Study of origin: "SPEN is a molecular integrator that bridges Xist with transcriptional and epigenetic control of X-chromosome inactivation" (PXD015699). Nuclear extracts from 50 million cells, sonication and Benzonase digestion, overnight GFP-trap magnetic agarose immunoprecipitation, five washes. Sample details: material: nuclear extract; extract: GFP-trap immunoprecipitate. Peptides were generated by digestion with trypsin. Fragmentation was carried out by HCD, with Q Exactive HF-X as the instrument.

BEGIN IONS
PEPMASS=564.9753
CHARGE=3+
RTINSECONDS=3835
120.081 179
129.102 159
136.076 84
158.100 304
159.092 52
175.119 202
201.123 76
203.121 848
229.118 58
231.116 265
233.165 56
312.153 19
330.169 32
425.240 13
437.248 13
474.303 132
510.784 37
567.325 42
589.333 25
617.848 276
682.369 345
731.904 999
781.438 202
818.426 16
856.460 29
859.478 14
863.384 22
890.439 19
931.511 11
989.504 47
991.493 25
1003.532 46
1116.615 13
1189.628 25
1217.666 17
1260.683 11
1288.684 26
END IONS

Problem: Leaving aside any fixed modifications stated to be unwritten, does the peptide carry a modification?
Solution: Nope.

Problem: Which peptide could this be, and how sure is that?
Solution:
1. MVVETLFQRDSLVR | 0.99

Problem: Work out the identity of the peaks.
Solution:
  120.08 imm(F)
  175.12 y1
  201.12 internal SL
  203.12 a2
  229.12 internal VE
  231.12 b2
  437.25 y7++
  474.30 y4
  510.78 y8++
  567.33 y9++
  589.33 y5
  617.85 y10++
  682.37 y11++
  731.90 y12++
  781.44 y13++
  856.46 y7-NH3
  1003.53 y8-NH3
  1116.62 y9-NH3
  1217.67 y10-NH3

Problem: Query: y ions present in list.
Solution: y1, y4, y5, y7, y8, y9, y10, y11, y12 and y13.